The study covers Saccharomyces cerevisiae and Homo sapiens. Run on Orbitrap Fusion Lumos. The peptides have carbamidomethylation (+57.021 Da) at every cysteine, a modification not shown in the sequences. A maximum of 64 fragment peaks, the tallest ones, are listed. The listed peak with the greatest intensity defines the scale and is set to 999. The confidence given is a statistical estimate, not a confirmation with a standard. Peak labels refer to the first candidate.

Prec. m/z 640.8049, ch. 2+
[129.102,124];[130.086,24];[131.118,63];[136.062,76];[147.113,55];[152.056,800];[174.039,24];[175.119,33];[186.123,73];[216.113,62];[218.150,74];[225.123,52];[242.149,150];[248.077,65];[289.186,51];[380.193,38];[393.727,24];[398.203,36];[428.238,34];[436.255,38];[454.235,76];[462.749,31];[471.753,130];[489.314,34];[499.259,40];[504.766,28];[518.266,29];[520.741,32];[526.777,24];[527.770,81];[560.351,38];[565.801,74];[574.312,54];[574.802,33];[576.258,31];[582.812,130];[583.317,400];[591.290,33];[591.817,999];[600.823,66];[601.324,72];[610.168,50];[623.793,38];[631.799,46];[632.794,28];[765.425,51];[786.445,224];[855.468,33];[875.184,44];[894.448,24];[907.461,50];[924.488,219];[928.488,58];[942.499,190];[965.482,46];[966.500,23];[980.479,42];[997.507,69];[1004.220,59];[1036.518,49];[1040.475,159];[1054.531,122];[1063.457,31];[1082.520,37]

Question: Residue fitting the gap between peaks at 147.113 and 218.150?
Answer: That is a gap of 71.037, so it matches alanine (A) (residue mass 71.037).

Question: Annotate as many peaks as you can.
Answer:
- 129.102: y1-H2O
- 130.086: y1-NH3
- 147.113: y1
- 186.123: b2
- 218.150: y2
- 289.186: y3
- 436.255: y4
- 499.259: y9-H3PO4++
- 527.770: y10-H3PO4++
- 591.817: p-H3PO4++
- 631.799: p-H2O++
- 765.425: y7
- 894.448: b8-H3PO4
- 928.488: y8
- 965.482: b9-H3PO4
- 966.500: b9-H3PO4 isotope
- 997.507: y9-H3PO4
- 1036.518: b10-H3PO4
- 1054.531: y10-H3PO4
- 1063.457: b9

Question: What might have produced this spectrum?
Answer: KGS[+79.9663]YSNKFAAK (confident)

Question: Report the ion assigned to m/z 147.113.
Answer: At m/z 147.113 the ion is y1, which denotes the last residue (K), charge 1+.